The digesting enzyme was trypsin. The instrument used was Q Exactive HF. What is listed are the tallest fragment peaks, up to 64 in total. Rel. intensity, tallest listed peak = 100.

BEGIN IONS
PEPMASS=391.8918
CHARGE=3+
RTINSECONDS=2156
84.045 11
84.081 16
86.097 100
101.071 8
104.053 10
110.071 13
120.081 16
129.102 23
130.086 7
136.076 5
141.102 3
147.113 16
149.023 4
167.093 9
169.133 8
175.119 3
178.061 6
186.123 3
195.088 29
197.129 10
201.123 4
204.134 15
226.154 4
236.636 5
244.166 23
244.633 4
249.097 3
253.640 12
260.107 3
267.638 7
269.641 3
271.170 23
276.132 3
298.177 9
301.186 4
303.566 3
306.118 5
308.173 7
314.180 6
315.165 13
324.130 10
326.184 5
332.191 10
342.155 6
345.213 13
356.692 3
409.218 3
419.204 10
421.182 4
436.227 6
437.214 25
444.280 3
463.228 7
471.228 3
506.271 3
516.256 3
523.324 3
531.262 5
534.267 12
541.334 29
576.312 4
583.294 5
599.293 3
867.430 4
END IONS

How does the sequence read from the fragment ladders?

Precursor record: m/z 391.8918 | charge 3+ | neutral mass 1172.654 Da.

y series, C-terminal end first, starting from the mass of water plus a proton (19.018):
y1 147.113: +128.095 = K
y2 244.166: +97.053 = P
y3 345.213: +101.047 = T
y4 444.280: +99.067 = V
y5 541.334: +97.054 = P
What is left from the last y ion to MH+: 632.33 = a gap, left open

Starting from a proton (1.007), the b series reads from the N-terminus:
b? 324.130: +323.123 = a mass that would fit H + W
b? 437.214: +113.084 = L/I
b? 534.267: +97.053 = P

The complement of y 541.334 lies 99.07 from b 534.267: V

What the steps support is [gap 323.123]LPVPVTPK; they leave the rest open. Each L may be isoleucine.

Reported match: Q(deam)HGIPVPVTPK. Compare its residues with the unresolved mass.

Q(deam)HG weighs 323.123, for the gap of 323.123.
Total: 1172.655 Da calculated, 1172.654 Da from the precursor.

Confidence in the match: near certain, 99%
Fragment assignments:
- 86.097: imm(L/I)
- 541.334: y5
- 195.088: HG internal
- 437.214: b4
- 244.166: y2
- 271.170: y5^2
- 129.102: y1-18
- 147.113: y1
- 84.081: imm(K-17)
- 345.213: y3
- 110.071: imm(H)
- 534.267: b5
- 419.204: b4-18
- 197.129: PV internal
- 324.130: b3
- 167.093: HG-28 internal
- 298.177: PVT internal
- 169.133: PV-28 internal
- 308.173: HGI internal
- 267.638: b5^2
- 130.086: y1-17
- 306.118: b3-18
- 226.154: y2-18
- 201.123: VT internal
- 523.324: y5-18
- 409.218: a4
- 444.280: y4
- 516.256: b5-18
- 356.692: b7-18^2
- 249.097: b2-18
- 506.271: a5